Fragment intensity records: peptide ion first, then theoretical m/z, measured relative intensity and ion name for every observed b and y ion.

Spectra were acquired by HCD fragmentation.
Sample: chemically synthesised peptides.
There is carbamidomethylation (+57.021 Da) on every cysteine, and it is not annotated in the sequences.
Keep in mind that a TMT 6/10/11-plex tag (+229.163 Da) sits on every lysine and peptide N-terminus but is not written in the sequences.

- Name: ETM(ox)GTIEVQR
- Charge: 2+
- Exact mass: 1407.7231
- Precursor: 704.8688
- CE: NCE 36
pk 175.119 1000 "y1"
pk 303.178 111 "y2"
pk 359.213 833 "b1"
pk 402.246 778 "y3"
pk 460.260 333 "b2"
pk 531.289 111 "y4"
pk 607.296 56 "b3"
pk 644.373 278 "y5"
pk 745.420 111 "y6"
pk 765.365 278 "b5"
pk 802.442 556 "y7"
pk 878.449 167 "b6"
pk 1007.492 389 "b7"
pk 1050.525 56 "y9"
pk 1106.560 56 "b8"
pk 1234.619 56 "b9"

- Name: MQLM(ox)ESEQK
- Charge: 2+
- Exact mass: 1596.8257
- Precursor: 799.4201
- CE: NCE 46
pk 361.211 930 "b1"
pk 376.276 340 "y1"
pk 489.269 1000 "b2"
pk 504.334 250 "y2"
pk 602.353 300 "b3"
pk 633.377 120 "y3"
pk 720.409 160 "y4"
pk 849.452 80 "y5"

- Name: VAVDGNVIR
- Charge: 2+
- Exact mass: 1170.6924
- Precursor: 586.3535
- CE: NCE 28
pk 175.119 455 "y1"
pk 288.203 91 "y2"
pk 329.239 364 "b1"
pk 400.276 182 "b2"
pk 499.344 91 "b3"
pk 558.336 1000 "y5"
pk 614.371 909 "b4"
pk 673.363 91 "y6"
pk 785.435 273 "b6"
pk 843.468 364 "y8"
pk 884.504 273 "b7"
pk 997.588 182 "b8"

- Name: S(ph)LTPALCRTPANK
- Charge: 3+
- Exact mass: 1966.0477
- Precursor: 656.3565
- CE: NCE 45
pk 329.708 60 "y4^2+"
pk 376.276 700 "y1"
pk 397.169 250 "b1"
pk 458.282 110 "y6^2+"
pk 490.319 430 "y2"
pk 538.298 40 "y7^2+"
pk 561.356 290 "y3"
pk 611.300 30 "b3"
pk 658.409 1000 "y4"
pk 678.885 270 "y10^2+"
pk 729.408 50 "y11^2+"
pk 759.456 250 "y5"
pk 779.390 120 "b5"
pk 785.951 50 "y12^2+"
pk 1259.709 40 "y9"
pk 1356.762 70 "y10"